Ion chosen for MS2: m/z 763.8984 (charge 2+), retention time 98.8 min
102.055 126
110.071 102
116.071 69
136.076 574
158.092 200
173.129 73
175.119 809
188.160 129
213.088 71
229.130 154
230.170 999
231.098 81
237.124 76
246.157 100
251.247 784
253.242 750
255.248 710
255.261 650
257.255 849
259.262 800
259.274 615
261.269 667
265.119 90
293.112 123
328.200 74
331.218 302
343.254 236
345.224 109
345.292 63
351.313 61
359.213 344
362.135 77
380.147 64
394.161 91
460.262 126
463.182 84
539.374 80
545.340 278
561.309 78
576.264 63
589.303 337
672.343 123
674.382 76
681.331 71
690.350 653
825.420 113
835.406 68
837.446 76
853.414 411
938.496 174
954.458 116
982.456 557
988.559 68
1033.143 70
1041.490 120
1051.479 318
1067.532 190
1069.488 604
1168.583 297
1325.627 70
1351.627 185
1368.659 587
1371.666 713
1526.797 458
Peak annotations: y1 175.119, y2 246.157, y3 345.224, y5 545.340, y6 674.382, y7 837.446, y8 938.496, y9 1067.532, y10 1168.583, b1 359.213, b2 460.262, b3 589.303, b4 690.350, b5 853.414, b6 982.456, b7 1069.488, y1-NH3 158.092, y2-NH3 229.130, y3-NH3 328.200, b4-H2O 672.343, b5-H2O 835.406, b7-H2O 1051.479, a1 331.218, a3 561.309, a5 825.420, a6 954.458, a7 1041.490, parent 1526.797, int YES-H2O 362.135, int YES 380.147, int ETY 394.161, imm E 102.055, imm Y 136.076, tag ion 230.170
Peptide candidates:
- (tmt)-ETETYESIVAR	confident
PTMs: a TMT 6/10/11-plex tag on the N-terminus
Molecular formula: C63[13C]4H108N15[15N]O24
Matched intensity: 51%
Bond coverage: 10 of 10
Species: Mytilus galloprovincialis
Measured neutral mass: 1525.782 Da
Order not shown by the fragments: none

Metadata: The sample comes from Mytilus galloprovincialis. Conditions of this sample: material: oocytes; multiplexed conditions: seawater control, DMSO 1.5 M, ethylene glycol 1.5 M, each cryoprotectant with flash freezing or monitored slow freezing; fraction: 1. The peptides come from proteins digested with trypsin. Spectrometer: LTQ Orbitrap Elite.